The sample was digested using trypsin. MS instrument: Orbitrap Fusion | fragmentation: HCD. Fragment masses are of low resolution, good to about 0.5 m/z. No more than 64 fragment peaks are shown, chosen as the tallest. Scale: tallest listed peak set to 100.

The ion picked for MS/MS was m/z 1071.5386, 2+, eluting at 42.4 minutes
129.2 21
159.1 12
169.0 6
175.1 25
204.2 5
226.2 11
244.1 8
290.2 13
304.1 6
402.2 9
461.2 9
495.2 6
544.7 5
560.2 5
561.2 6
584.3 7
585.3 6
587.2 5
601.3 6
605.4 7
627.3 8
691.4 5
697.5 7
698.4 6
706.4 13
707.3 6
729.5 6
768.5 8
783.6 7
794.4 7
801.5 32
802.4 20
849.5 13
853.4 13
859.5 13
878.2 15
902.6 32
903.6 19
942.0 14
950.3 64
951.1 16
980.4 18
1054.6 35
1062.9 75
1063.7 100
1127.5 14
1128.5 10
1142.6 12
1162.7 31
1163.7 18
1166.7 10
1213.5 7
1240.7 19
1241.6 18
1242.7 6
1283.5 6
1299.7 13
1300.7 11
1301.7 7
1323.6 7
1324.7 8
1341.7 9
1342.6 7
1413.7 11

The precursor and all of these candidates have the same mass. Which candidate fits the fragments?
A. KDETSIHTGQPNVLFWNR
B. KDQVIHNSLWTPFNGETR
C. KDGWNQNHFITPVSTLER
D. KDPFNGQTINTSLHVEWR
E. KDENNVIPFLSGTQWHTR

Selected: C, KDGWNQNHFITPVSTLER.

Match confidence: 0.99
Matched peaks:
| m/z | ion |
|---|---|
| 159.1 | Imm-W |
| 175.1 | y1 |
| 226.2 | b2-H2O |
| 244.1 | b2 |
| 304.1 | y2 |
| 584.3 | b5-NH3 |
| 601.3 | b5 |
| 605.4 | y5 |
| 729.5 | b6 |
| 801.5 | y7 |
| 802.4 | y7 isotope |
| 902.6 | y8 |
| 903.6 | y8 isotope |
| 950.3 | y16 2+ |
| 980.4 | b8 |
| 1062.9 | precursor-H2O 2+ |
| 1127.5 | b9 |
| 1128.5 | b9 isotope |
| 1162.7 | y10 |
| 1163.7 | y10 isotope |
| 1240.7 | b10 |
| 1241.6 | b10 isotope |
| 1299.7 | y11 |
| 1300.7 | y11 isotope |
| 1323.6 | b11-H2O |
| 1324.7 | b11-NH3 |
| 1341.7 | b11 |
| 1342.6 | b11 isotope |
| 1413.7 | y12 |